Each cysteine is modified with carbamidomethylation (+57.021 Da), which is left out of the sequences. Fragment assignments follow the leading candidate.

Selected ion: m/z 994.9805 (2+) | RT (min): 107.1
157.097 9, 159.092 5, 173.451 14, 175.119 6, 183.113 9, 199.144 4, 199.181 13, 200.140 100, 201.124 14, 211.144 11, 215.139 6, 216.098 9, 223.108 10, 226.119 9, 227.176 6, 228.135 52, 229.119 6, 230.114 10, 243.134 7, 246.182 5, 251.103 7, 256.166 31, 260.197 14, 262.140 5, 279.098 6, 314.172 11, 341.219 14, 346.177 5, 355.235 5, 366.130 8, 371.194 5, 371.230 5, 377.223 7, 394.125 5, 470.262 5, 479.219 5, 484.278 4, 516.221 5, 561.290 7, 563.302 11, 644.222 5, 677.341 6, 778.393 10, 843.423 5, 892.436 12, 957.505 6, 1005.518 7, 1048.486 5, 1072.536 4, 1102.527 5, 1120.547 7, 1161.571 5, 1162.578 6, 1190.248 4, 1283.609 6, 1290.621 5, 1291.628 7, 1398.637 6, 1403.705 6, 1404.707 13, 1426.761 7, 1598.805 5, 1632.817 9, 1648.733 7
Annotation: y2 at 246.182, y3 at 377.223, y4 at 563.302, y5 at 677.341, y6 at 778.393, y7 at 892.436, y8 at 1005.518, y9 at 1120.547, y10 at 1283.609, y11 at 1398.637, y13 at 1648.733, b2 at 228.135, b3 at 341.219, y9-H2O at 1102.527, a2 at 200.140, int(IS-H2O) at 183.113, int(II-CO) at 199.181, int(IS) at 201.124, int(NT) at 216.098, int(SY-CO) at 223.108, int(II) at 227.176, int(DI) at 229.119, int(SY) at 251.103, int(YD) at 279.098, int(SYD) at 366.130, int(DYD) at 394.125, int(NTNW) at 516.221, imm. W at 159.092
Possible peptides:
1. NIISYDYDINTNWMVK 99%
Elemental formula: C90H133N21O28S; Theoretical neutral mass: 1987.9350 Da; Mass error: +5.8 ppm; Protein: Outer membrane autotransporter barrel domain protein (HMPREF0397_1639, D5REK4); Protein's organism: Fusobacterium nucleatum; Neutral mass: 1987.946 Da; Order not shown by the fragments: N1-I2, S4-Y5, V15-K16

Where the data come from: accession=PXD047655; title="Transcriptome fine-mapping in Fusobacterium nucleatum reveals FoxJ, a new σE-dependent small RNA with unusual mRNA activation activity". Organism: Fusobacterium nucleatum subsp. nucleatum ATCC 23726. Recorded for this sample: strain: ATCC 23726; material: cells; genome: NZ_CP028109.1. enzyme=trypsin. MS instrument: Orbitrap Fusion | fragmentation: HCD.